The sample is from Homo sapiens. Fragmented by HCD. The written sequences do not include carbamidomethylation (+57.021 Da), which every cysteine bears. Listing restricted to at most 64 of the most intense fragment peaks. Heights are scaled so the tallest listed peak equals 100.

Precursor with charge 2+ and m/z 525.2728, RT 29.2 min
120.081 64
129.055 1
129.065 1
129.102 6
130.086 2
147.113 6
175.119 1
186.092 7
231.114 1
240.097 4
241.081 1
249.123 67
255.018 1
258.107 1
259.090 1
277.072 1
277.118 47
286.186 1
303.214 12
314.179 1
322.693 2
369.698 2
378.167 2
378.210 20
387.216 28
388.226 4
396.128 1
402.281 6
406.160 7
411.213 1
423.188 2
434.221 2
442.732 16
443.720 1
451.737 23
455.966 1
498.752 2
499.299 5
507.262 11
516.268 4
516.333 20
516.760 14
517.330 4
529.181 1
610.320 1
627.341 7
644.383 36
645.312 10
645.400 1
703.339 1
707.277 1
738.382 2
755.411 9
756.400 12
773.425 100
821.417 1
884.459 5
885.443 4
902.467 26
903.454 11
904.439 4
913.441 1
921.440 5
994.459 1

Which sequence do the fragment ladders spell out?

The precursor m/z of 525.2728 at charge 2+ translates to a neutral mass of 1048.531 Da.

The y series goes from the C-terminus, and its starting value is water plus a proton (19.018):
y1 147.113: +128.095 = K
y2 303.214: +156.101 = R
y3 402.281: +99.067 = V
y5 644.383: +242.102 = a gap, perhaps N + Q
y6 773.425: +129.042 = E
y7 902.467: +129.042 = E
From the end of the y ladder to the whole peptide (MH+): 147.07 = F

Starting from a proton (1.007), the b series reads from the N-terminus:
b2 277.118: +276.111 = a gap, perhaps E + F
b3 406.160: +129.042 = E

Result: FEE[gap 242.102]VRK, incomplete where a mass is shown.

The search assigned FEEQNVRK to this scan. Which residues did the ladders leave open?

QN weighs 242.102, for the gap of 242.102.
Calculated mass 1048.530 Da; observed 1048.531 Da.

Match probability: 99%
Marked peaks: immonium F = 120.081, y(1)-H2O = 129.102, y(1)-NH3 = 130.086, y(1) = 147.113, EQ-H2O internal = 240.097, EE-H2O internal = 241.081, a(2) = 249.123, EQ internal = 258.107, EE internal = 259.090, b(2) = 277.118, y(2)-NH3 = 286.186, y(2) = 303.214, y(5)-NH3^2+ = 314.179, y(5)^2+ = 322.693, a(3) = 378.167, y(6)-H2O^2+ = 378.210, y(6)^2+ = 387.216, y(3) = 402.281, b(3) = 406.160, y(7)-H2O^2+ = 442.732, y(7)^2+ = 451.737, y(4)-NH3 = 499.299, precursor-H2O^2+ = 516.268, precursor-NH3^2+ = 516.760, y(5) = 644.383, y(6)-H2O = 755.411, y(6)-NH3 = 756.400, y(6) = 773.425, y(7)-H2O = 884.459, y(7)-NH3 = 885.443, y(7) = 902.467